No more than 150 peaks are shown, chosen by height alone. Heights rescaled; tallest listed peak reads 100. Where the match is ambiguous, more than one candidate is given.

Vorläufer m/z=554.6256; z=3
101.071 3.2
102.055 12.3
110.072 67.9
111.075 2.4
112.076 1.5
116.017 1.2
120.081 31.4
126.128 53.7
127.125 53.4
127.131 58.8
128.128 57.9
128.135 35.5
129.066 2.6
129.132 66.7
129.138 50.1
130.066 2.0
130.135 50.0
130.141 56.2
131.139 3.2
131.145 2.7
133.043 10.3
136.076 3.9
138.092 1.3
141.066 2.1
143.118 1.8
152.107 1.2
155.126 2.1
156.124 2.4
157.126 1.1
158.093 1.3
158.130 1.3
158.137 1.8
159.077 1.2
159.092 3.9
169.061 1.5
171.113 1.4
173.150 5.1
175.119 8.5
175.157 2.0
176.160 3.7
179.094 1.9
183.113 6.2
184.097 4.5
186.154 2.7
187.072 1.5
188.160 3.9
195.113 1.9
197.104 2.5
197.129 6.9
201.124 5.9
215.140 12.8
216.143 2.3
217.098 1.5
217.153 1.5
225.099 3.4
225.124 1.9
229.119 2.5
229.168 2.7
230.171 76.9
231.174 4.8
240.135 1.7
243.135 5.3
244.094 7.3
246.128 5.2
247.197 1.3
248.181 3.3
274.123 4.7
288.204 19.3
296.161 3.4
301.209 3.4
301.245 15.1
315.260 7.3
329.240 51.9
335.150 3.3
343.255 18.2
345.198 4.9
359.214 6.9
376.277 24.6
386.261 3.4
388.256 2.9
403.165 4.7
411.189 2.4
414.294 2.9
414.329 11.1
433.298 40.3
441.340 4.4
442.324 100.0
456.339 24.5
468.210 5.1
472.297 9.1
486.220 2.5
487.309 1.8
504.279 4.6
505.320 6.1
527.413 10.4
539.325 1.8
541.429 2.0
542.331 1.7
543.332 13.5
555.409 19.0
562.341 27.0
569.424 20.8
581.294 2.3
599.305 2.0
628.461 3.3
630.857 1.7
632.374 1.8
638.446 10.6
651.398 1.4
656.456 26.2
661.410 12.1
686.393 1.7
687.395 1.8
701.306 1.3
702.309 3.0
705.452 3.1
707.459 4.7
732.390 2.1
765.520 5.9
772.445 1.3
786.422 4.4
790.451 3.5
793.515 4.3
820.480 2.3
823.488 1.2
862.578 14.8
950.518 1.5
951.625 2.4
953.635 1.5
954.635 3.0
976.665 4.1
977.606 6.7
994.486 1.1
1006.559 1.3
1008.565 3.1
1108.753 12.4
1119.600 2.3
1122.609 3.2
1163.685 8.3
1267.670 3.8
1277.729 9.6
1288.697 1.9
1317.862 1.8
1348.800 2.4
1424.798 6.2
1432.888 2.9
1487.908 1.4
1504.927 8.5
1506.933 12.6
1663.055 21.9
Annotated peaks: 376.277 (y1+ +K(tmt)) | 433.298 (y2+ +G) | 217.153 (y2++) | 562.341 (y3+ +E) | 661.410 (y4+ +V) | 790.451 (y5+ +E) | 243.135 (b2+ +EI) | 486.220 (b5+ +ADG) | 599.305 (b6+ +L) | 772.445 (y5-H2O+) | 225.124 (b2-H2O+) | 296.161 (b3-H2O+) | 411.189 (b4-H2O+) | 468.210 (b5-H2O+) | 581.294 (b6-H2O+) | 102.055 (a1+) | 215.140 (a2+) | 133.043 (C(cam) immonium) | 230.171 (tag ion) | 126.128 (tag reporter) | 127.125 (tag reporter) | 127.131 (tag reporter) | 128.128 (tag reporter) | 128.135 (tag reporter) | 129.132 (tag reporter) | 129.138 (tag reporter) | 130.135 (tag reporter) | 130.141 (tag reporter) | 131.139 (tag reporter) | 131.145 (tag reporter) | 216.143 (a2+ iso1) | 231.174 (tag ion iso1)
Rank 1: EIADGLC(cam)LEVEGK(tmt) (99%)
Modified residues: carbamidomethylation on C7 and a TMT 6/10/11-plex tag on K13; Calculated mass: 1660.8545 Da; Matched intensity: 47%; Backbone bonds with an ion: 8 of 12; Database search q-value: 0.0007; Taxon: Homo sapiens

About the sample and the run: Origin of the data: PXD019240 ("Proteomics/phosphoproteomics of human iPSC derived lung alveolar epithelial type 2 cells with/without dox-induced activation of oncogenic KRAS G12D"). Organism(s): Homo sapiens. Conditions of this sample: strain: iPSC line with NKX2-1 GFP and SFTPC tdTomato reporters; material: iPSC-derived alveolar epithelial type 2 cells; genotype: doxycycline-inducible KRAS G12D in AAVS1; extract: whole proteome; tmt mix: doxycycline vs vehicle. The protease used was trypsin. For these measurements the instrument was Q Exactive HF-X. The peak lists were processed by MaxQuant, which moves fragments of known charge to their 1+ m/z.